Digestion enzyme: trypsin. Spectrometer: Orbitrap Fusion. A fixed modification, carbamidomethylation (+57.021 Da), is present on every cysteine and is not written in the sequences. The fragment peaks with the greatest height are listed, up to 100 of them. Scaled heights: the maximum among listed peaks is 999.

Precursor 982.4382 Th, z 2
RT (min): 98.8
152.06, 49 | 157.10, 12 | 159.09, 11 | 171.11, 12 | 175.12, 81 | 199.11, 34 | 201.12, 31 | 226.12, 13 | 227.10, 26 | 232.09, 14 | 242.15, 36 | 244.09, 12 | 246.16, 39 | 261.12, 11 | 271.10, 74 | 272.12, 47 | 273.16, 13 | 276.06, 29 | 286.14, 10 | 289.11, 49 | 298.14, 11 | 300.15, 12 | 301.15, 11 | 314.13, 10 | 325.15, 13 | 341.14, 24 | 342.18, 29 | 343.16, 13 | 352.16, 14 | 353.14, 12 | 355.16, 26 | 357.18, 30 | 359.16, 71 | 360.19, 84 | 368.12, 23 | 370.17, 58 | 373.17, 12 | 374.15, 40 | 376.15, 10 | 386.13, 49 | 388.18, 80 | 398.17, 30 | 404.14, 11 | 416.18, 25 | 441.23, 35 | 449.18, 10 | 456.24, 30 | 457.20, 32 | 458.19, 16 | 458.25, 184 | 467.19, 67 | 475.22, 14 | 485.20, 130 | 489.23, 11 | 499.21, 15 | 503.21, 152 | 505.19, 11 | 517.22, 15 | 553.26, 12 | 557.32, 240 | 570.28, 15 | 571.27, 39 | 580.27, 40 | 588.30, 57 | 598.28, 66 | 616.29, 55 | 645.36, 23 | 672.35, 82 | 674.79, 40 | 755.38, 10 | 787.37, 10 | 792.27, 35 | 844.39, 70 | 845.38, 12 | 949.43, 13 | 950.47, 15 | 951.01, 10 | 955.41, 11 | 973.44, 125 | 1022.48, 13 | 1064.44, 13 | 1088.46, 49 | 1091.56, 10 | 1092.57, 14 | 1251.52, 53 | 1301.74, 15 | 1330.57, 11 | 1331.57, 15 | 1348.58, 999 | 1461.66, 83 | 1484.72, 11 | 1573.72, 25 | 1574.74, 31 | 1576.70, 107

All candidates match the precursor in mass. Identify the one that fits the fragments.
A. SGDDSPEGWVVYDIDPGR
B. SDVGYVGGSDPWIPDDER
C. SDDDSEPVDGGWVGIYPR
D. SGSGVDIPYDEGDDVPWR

The answer is SGSGVDIPYDEGDDVPWR, option D. How many b and y ions match? 1 for A, 2 for B, 1 for C and 18 for D.

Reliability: confident
Interpreted peaks: {"y1 +R": 175.12, "y3 +PW": 458.25, "y4 +V": 557.32, "y5 +D": 672.35, "y6 +D": 787.37, "y7 +G": 844.39, "y8 +E": 973.44, "y9 +D": 1088.46, "y10 +Y": 1251.52, "y11 +P": 1348.58, "y11^2": 674.79, "y12 +I": 1461.66, "y13 +D": 1576.70, "b3 +SGS": 232.09, "b4 +G": 289.11, "b5 +V": 388.18, "b6 +D": 503.21, "b7 +I": 616.29, "y3-NH3": 441.23, "y8-H2O": 955.41, "y11-H2O": 1330.57, "y11-NH3": 1331.57, "b4-H2O": 271.10, "b5-H2O": 370.17, "b6-H2O": 485.20, "b7-H2O": 598.28, "a5": 360.19, "a6": 475.22, "a7": 588.30, "internal GV": 157.10, "internal PY": 261.12, "internal GVD": 272.12, "internal GSGV": 301.15, "internal SGVD": 359.16, "internal PYD": 376.15, "internal DIPY": 489.23, "internal PYDE": 505.19, "imm. W": 159.09}